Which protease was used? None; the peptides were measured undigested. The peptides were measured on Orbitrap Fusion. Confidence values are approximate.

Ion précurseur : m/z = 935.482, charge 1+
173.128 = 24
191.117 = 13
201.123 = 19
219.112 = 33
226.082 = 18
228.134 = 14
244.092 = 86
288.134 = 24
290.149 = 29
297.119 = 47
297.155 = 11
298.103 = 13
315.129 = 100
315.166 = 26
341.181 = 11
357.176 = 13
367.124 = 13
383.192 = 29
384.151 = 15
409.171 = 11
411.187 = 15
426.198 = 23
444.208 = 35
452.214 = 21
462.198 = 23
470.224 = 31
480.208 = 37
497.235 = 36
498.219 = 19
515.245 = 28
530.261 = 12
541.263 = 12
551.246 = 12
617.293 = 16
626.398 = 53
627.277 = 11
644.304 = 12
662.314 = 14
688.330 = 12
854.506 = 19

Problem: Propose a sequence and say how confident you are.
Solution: SLNEAFAAL
Assignment confidence: 0.99
Alternative assignments: none found

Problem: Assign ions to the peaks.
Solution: 173.128 a2, 201.123 b2, 290.149 int. AFA, 297.119 int. NEA-H2O, 315.129 int. NEA, 315.166 b3, 357.176 int. LNE, 426.198 b4-H2O, 444.208 b4, 462.198 int. NEAF, 497.235 b5-H2O, 498.219 b5-NH3, 515.245 b5, 644.304 b6-H2O, 662.314 b6

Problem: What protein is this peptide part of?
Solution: Twist-related protein 1 (TWIST1, Q15672), residues 123 to 131 (shared; other genes: 1).